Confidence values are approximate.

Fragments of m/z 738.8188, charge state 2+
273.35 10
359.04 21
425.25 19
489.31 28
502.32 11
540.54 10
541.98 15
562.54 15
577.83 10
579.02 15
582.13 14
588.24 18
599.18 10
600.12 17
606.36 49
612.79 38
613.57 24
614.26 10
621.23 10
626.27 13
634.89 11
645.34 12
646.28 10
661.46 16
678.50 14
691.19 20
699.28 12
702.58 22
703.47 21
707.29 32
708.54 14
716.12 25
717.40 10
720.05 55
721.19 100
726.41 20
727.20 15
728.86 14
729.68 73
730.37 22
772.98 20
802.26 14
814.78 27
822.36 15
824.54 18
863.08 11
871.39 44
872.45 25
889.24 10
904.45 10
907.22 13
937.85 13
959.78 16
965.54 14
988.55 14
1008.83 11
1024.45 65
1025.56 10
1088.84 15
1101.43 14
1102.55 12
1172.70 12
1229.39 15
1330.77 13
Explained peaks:
606.36,y6
707.29,y7 +T
822.36,y8 +D
1024.45,y10 +DS
871.39,b8
588.24,y6-H2O
612.79,y12-H2O(2+)
425.25,a4
729.68,prec-H2O(2+)
872.45,b8 13C
Top candidate: SFAFDSDTPGTGM[+15.9949]K, 0.90
Monoisotopic mass: 1475.6239 Da; Cleavages seen: 4 of 13; Neutral mass: 1475.623 Da; Order not fixed by the main ion series: S1-F4, D5-S6, P9-K14

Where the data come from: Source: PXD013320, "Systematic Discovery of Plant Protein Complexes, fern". Organism of origin: Ceratopteris richardii. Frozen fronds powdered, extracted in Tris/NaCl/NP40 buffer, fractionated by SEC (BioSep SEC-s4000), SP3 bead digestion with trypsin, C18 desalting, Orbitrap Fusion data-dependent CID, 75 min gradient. Sample conditions: run type: fraction series; material: frond extract; extract: native extract, size exclusion chromatography. The digest was prepared with trypsin. For these measurements the instrument was Orbitrap Fusion. Fragments were measured at unit resolution, so match them within 0.5 m/z.